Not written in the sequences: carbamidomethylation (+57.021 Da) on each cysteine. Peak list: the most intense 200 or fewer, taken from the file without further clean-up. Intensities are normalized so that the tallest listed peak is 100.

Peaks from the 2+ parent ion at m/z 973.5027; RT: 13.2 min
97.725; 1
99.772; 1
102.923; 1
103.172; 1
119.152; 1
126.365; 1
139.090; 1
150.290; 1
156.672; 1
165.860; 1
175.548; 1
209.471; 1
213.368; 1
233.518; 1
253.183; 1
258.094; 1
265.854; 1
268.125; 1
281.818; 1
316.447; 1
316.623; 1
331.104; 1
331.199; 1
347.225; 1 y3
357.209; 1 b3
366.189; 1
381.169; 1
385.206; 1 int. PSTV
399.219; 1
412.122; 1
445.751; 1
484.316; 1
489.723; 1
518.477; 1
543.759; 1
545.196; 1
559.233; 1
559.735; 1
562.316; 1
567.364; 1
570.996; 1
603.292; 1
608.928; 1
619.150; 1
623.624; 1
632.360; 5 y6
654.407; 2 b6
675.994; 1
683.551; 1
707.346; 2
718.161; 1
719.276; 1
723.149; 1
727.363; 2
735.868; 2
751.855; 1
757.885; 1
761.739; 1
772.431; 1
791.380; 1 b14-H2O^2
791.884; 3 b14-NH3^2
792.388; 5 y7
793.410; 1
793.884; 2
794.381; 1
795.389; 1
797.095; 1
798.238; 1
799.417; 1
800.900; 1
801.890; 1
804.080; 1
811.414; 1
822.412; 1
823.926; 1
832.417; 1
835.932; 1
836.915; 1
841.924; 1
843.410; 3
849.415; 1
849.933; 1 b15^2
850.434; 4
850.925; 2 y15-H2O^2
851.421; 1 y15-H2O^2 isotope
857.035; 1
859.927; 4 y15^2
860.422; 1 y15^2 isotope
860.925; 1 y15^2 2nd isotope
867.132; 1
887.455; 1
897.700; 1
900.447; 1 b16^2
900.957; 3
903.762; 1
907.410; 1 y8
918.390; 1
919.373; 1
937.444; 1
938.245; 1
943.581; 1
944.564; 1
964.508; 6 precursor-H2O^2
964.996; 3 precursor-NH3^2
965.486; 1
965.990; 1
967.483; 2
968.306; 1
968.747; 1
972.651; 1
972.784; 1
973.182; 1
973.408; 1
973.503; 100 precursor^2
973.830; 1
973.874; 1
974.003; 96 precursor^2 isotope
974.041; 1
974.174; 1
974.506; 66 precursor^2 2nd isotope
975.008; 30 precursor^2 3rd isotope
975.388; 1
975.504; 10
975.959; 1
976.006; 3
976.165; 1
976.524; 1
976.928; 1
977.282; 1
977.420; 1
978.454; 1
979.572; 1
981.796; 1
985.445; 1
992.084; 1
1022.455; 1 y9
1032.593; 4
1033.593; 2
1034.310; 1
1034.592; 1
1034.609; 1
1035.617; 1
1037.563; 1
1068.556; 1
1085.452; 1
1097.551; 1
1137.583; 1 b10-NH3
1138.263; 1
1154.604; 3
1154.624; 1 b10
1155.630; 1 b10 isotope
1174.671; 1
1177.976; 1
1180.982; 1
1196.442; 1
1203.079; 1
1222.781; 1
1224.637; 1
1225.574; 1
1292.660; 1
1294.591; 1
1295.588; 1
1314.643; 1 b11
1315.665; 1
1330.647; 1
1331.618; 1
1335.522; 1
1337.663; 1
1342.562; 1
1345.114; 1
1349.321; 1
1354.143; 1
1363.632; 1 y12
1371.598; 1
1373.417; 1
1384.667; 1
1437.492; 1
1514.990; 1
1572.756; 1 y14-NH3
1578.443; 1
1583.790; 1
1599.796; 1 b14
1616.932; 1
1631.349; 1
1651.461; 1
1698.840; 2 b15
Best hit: VKELLANRDDCPSTVTK (0.99)
PTMs: only the fixed ones
Formula: C81H140N24O29S
Intensity explained: 77%
Bonds covered: 11 of 16
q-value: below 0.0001
Order not fixed by the main ion series: V1-K2, N7-R8, P12-T14

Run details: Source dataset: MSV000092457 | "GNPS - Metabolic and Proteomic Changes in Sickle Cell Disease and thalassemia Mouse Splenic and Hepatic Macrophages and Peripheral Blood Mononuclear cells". Sample source (organism): Mus musculus. Sample conditions: material: spleen macrophages; health: beta-thalassemia; genotype: Hbbth3/+ (heterozygous beta1/beta2 globin deletion). Protease: trypsin. These spectra were measured on timsTOF Pro 2.